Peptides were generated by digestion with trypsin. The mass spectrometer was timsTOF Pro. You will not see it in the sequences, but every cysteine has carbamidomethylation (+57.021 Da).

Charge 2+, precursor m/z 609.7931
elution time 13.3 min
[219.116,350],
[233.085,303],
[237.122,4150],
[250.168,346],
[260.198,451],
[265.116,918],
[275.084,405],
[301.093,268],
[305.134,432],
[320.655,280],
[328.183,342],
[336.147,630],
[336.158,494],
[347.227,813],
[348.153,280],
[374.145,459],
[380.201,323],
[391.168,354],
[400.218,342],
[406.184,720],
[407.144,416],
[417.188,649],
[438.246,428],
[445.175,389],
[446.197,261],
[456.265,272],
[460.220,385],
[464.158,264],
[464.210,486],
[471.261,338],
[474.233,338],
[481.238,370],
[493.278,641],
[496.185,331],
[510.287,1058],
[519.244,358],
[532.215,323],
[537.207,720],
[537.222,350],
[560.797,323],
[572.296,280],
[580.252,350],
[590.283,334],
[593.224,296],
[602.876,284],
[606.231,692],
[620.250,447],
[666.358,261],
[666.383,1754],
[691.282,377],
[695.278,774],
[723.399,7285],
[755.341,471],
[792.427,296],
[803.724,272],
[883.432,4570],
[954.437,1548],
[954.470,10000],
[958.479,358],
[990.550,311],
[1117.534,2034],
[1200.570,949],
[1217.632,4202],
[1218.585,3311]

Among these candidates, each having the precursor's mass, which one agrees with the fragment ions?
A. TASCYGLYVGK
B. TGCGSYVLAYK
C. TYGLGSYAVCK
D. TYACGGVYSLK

Choice D (TYACGGVYSLK).

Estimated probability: 99%
Peak labels:
y2+ 260.198
y3+ 347.227
y4+ 510.287
y6+ 666.383
y7+ 723.399
y8+ 883.432
y9+ 954.470
y10+ 1117.534
b2+ 265.116
b3+ 336.158
b4+ 496.185
b7-H2O+ 691.282
a2+ 237.122
prec+ 1218.585